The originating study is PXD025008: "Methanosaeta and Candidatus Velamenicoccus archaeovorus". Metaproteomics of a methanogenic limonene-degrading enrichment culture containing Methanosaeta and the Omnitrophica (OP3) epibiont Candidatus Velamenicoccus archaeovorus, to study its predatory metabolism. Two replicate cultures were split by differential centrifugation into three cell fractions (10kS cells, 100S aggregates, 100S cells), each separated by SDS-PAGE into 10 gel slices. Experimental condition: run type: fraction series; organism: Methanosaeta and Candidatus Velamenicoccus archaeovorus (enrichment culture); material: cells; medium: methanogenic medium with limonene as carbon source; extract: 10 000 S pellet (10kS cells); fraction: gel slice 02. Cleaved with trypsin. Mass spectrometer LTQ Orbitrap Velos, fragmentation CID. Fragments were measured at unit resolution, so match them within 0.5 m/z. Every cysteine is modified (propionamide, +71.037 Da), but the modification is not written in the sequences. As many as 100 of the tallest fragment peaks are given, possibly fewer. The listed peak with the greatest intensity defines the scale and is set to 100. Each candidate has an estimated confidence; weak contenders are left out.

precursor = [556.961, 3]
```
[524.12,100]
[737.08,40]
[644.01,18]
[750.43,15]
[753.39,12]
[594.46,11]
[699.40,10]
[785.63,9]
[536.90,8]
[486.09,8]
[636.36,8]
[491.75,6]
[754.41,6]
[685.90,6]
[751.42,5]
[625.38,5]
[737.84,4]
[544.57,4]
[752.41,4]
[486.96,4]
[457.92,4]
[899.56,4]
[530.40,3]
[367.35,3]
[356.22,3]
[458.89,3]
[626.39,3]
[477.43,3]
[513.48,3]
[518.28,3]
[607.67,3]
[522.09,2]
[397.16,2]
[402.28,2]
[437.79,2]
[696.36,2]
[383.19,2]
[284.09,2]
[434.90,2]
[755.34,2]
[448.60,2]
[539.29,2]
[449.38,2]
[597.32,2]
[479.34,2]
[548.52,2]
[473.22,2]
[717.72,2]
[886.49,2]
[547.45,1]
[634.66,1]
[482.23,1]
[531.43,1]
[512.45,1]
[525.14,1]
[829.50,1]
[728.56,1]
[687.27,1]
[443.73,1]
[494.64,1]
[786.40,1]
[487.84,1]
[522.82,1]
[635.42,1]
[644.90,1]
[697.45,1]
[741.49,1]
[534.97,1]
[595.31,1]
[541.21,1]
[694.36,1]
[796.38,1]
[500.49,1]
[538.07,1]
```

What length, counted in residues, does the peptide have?
Peptide length = 14 residues.

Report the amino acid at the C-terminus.
Arginine, symbol R.

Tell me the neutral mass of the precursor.
1667.861 Da, i.e. (m/z − 1.00728) × 3.

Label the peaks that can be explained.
{"b3": 383.19, "y3": 402.28, "y13+++": 524.12, "y4": 530.40, "y4 M+1": 531.43, "y9++": 536.90, "y10++": 594.46, "y11++": 644.01, "y12++": 737.08, "y13++": 785.63}

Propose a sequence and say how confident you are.
VPWVDDKGEIQINR
Confidence: confident, 99%

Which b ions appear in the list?
b3.